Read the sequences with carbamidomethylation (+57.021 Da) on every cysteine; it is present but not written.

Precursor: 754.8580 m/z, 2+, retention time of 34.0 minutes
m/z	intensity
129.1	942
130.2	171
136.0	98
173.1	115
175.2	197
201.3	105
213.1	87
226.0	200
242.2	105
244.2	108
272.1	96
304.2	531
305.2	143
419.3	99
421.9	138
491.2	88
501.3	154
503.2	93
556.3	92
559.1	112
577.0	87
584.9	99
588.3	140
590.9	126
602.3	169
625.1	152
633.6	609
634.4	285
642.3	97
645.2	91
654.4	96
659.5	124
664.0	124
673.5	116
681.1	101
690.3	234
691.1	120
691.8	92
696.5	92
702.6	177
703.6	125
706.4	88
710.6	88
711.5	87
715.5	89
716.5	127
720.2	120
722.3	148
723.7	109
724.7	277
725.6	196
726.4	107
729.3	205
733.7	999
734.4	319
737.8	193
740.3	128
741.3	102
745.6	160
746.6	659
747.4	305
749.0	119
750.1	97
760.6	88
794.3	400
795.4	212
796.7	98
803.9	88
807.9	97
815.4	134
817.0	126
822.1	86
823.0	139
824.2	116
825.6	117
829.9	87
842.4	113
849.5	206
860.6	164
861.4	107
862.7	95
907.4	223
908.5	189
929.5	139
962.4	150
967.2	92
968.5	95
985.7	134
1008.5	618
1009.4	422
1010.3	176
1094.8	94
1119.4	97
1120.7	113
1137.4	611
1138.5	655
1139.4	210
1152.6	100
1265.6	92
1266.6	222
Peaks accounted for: 175.2 = y1 | 244.2 = b2 | 304.2 = y2 | 419.3 = y3 | 501.3 = b4 | 602.3 = b5 | 633.6 = y10^2+ | 634.4 = y5 | 715.5 = b6 | 794.3 = y6 | 795.4 = y6 isotope | 907.4 = y7 | 962.4 = b8 | 1008.5 = y8 | 1009.4 = y8 isotope | 1137.4 = y9 | 1265.6 = y10
Likeliest peptide: (carb)-SIKETICSQDER
Est. probability: 0.80
Neutral mass: 1507.701 Da

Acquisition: The origin of the sample is Mus musculus. The digesting enzyme was trypsin. Peptides were fragmented with HCD and the spectra were recorded on Orbitrap Fusion ETD. Fragment m/z values are accurate only to about 0.5.